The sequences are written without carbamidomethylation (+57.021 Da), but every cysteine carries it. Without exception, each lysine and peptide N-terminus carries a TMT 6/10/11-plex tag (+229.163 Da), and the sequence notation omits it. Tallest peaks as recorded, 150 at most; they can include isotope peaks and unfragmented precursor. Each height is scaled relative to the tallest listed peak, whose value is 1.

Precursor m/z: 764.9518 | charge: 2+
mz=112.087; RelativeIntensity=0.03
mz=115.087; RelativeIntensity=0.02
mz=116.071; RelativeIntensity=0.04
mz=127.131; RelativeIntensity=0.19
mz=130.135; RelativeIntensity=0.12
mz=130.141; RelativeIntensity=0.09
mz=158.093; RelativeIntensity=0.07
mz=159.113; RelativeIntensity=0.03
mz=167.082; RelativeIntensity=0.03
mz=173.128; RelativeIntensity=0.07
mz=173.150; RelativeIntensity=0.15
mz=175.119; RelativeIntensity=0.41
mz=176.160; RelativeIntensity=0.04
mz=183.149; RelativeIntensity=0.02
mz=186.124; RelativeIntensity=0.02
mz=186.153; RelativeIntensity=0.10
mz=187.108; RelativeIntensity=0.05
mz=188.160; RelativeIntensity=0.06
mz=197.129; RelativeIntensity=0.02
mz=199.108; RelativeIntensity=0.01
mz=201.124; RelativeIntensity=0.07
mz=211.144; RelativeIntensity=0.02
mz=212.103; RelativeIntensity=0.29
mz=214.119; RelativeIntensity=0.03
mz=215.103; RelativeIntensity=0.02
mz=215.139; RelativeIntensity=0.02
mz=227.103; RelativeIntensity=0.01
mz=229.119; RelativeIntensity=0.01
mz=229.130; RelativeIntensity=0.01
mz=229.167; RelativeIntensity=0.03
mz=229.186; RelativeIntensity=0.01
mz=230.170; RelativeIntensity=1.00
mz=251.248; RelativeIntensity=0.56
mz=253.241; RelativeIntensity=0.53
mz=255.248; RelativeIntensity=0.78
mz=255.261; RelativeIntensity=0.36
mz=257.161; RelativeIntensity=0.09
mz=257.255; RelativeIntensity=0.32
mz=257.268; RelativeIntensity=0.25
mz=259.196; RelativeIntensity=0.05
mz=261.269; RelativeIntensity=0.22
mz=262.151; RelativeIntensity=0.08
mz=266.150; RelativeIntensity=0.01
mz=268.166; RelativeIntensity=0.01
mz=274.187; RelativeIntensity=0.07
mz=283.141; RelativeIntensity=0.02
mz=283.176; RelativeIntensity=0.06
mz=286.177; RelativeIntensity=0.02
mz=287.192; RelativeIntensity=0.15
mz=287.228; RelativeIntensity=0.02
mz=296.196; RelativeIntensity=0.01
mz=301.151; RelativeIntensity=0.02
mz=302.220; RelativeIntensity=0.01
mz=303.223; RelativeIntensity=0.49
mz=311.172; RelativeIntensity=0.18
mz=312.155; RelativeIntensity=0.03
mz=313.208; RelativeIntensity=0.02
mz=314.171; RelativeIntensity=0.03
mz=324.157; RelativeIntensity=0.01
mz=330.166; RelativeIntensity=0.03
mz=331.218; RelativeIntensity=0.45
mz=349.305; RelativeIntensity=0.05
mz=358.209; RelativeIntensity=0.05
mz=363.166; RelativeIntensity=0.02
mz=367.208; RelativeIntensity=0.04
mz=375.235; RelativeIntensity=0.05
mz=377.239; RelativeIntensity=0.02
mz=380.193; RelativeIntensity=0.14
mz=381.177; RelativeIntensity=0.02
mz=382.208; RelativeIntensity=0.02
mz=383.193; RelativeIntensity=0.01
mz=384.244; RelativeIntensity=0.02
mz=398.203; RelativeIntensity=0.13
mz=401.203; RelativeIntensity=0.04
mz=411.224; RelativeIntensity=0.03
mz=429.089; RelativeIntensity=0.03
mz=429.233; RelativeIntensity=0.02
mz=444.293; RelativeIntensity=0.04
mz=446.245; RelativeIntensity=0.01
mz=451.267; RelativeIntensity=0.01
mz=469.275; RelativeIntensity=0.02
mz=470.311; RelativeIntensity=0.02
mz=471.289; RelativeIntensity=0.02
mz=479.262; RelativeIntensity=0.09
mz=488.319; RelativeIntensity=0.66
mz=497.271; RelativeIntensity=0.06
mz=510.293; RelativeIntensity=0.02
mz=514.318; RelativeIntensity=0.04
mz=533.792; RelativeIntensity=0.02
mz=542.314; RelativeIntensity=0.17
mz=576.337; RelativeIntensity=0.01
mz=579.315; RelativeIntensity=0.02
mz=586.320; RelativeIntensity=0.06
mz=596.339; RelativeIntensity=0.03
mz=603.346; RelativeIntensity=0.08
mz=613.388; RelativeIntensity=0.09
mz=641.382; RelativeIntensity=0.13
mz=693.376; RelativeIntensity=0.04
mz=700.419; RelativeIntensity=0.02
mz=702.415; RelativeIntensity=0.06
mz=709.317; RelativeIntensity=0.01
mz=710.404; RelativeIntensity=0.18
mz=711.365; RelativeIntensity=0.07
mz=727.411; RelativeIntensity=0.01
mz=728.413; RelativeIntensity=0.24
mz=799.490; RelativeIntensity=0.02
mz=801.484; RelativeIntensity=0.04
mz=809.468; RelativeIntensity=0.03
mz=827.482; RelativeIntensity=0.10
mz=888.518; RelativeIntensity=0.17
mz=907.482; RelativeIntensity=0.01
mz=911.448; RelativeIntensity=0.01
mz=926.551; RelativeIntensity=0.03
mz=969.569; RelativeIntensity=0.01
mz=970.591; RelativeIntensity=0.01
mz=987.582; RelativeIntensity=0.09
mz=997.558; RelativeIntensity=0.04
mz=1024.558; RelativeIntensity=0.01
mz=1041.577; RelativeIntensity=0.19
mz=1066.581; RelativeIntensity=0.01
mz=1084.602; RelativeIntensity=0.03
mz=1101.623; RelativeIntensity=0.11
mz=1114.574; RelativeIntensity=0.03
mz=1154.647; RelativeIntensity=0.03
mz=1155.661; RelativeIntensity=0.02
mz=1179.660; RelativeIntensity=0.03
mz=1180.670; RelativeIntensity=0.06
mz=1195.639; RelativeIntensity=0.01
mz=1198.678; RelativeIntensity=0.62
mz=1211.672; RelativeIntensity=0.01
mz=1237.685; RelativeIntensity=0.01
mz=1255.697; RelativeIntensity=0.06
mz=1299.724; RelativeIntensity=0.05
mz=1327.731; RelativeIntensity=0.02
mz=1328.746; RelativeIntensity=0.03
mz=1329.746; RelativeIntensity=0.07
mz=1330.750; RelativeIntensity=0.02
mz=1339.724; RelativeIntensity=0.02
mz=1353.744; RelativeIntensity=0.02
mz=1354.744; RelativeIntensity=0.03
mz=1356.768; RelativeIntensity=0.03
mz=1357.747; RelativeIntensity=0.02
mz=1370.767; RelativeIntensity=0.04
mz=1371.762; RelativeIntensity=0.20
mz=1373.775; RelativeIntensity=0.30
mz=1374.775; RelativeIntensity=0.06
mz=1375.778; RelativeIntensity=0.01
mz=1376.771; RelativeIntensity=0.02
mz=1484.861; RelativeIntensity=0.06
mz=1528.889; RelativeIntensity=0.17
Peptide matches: {"TPNVSVVDLTVR": 0.99}
Modified residues: only the fixed ones
Theoretical neutral mass: 1527.8823 Da
Bond coverage: 11 of 11
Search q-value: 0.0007
Precursor neutral mass: 1527.889 Da
Residues whose order the peaks leave open: none
Peaks accounted for: [(112.087, "imm. R-NH3"), (127.131, "reporter ion"), (130.135, "reporter ion"), (130.141, "reporter ion"), (158.093, "y1-NH3"), (175.119, "y1"), (230.170, "tag ion"), (257.161, "y2-NH3"), (268.166, "internal-VSV-H2O"), (274.187, "y2"), (283.141, "internal-NVS-H2O"), (286.177, "internal-VSV"), (301.151, "internal-NVS"), (303.223, "a1"), (311.172, "internal-PNV"), (312.155, "internal-DLT-H2O"), (314.171, "internal-VVD"), (330.166, "internal-DLT"), (331.218, "b1"), (358.209, "y3-NH3"), (375.235, "y3"), (398.203, "internal-PNVS"), (401.203, "internal-SVVD"), (429.233, "internal-VDLT"), (470.311, "y4-H2O"), (471.289, "y4-NH3"), (488.319, "y4"), (497.271, "internal-PNVSV"), (514.318, "a3"), (542.314, "b3"), (586.320, "y5-NH3"), (596.339, "internal-PNVSVV"), (603.346, "y5"), (613.388, "a4"), (641.382, "b4"), (700.419, "a5"), (702.415, "y6"), (710.404, "b5-H2O"), (728.413, "b5"), (799.490, "a6"), (801.484, "y7"), (809.468, "b6-H2O"), (827.482, "b6"), (888.518, "y8"), (926.551, "b7"), (969.569, "y9-H2O"), (987.582, "y9"), (1024.558, "b8-NH3"), (1041.577, "b8"), (1084.602, "y10-NH3"), (1101.623, "y10"), (1180.670, "y11-H2O"), (1198.678, "y11"), (1528.889, "parent")]

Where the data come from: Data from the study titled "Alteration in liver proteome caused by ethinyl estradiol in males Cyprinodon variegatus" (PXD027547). Origin (species): Cyprinodon variegatus. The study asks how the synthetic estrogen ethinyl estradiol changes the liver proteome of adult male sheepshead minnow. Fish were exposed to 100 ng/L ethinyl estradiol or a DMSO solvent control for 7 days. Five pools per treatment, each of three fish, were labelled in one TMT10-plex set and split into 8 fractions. Experimental condition: run type: fraction series; material: liver; sex: male; TMT mix: 5 ethinyl estradiol 100 ng/L pools and 5 solvent control (DMSO) pools; time: 7 days exposure. Digestion enzyme: trypsin. Mass spectrometer used: LTQ Orbitrap Elite.